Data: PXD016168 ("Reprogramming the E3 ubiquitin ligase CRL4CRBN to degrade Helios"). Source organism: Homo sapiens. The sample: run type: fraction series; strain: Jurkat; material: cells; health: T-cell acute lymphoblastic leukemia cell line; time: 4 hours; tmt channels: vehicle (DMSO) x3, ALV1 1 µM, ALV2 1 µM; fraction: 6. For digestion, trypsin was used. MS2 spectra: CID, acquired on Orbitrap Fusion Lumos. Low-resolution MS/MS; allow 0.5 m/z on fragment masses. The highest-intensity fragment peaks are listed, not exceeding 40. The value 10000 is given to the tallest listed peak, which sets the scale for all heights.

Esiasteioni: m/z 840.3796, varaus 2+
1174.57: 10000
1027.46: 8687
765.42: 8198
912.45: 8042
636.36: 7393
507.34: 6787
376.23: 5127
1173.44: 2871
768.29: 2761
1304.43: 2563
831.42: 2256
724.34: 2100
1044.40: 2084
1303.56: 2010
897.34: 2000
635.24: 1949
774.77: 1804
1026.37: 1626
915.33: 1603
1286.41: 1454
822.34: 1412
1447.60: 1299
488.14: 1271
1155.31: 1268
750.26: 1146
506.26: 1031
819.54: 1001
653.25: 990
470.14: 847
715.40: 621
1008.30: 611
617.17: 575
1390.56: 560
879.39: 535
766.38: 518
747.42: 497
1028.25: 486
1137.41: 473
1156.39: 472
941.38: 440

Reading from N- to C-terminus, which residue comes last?
Lysine, i.e. K.

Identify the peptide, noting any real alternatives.
MTGSEFDFEEMK[+229.1629] [0.99]

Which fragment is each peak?
- 376.23: y1
- 488.14: b5-H2O
- 506.26: b5
- 507.34: y2
- 635.24: b6-H2O
- 636.36: y3
- 653.25: b6
- 715.40: y10-H2O^2
- 724.34: y10^2
- 747.42: y4-H2O
- 750.26: b7-H2O
- 765.42: y4
- 766.38: y4 isotope
- 768.29: b7
- 774.77: y11^2
- 831.42: p-H2O^2
- 897.34: b8-H2O
- 912.45: y5
- 915.33: b8
- 1026.37: b9-H2O
- 1027.46: y6
- 1044.40: b9
- 1173.44: b10
- 1174.57: y7
- 1286.41: b11-H2O
- 1303.56: y8
- 1304.43: b11
- 1390.56: y9
- 1447.60: y10

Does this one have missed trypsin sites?
None were missed.

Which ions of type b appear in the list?
b5, b6, b7, b8, b9, b10 and b11.

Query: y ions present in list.
y1, y2, y3, y4, y5, y6, y7, y8, y9, y10 and y11.